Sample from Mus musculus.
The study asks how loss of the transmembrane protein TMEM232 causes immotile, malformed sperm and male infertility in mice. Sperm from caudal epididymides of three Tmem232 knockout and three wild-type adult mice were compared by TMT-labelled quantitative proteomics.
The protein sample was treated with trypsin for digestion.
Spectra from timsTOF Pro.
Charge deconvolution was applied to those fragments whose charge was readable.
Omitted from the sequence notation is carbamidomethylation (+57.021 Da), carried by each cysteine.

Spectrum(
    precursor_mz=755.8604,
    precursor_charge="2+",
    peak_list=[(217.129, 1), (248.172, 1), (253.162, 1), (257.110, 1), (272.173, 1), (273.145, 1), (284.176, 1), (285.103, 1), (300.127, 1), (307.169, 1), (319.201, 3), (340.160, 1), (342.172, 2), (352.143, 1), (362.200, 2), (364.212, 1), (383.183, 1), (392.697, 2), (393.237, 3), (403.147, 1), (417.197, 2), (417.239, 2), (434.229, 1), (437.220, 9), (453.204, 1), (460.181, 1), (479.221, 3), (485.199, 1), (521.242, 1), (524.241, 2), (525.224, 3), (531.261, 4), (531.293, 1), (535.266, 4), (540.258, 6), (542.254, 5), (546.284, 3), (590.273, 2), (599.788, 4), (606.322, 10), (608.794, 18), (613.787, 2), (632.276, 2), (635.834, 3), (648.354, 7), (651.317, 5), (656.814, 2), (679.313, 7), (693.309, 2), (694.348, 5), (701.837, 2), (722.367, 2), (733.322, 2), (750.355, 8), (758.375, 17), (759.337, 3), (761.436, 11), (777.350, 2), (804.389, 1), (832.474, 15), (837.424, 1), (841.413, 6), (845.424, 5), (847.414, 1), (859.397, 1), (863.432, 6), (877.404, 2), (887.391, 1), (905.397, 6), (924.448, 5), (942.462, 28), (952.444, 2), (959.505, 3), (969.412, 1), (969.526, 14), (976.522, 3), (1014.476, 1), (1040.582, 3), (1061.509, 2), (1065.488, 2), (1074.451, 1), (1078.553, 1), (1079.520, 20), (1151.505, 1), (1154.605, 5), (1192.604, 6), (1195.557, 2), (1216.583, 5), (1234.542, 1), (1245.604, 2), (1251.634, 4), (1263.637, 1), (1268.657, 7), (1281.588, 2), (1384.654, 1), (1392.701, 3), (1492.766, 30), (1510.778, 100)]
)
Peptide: KTSEGSWEPFASGK
Estimated confidence: very likely, 90%
Runners-up: -
Modified residues: none
Matched intensity: 7%
Bond coverage: 5 of 13
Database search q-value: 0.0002
Neutral mass: 1509.706 Da
Order taken from the database: K1-T2, S3-E4, G5-S6, W7-E8, P9-F10, A11-K14
Explained peaks:
362.20 y4
606.32 y6
1065.49 y10
1281.59 y12
590.27 b6
905.40 b8
453.20 b8++
524.24 y10-H2O++
632.28 y12-H2O++
759.34 b7-NH3
887.39 b8-H2O
877.40 a8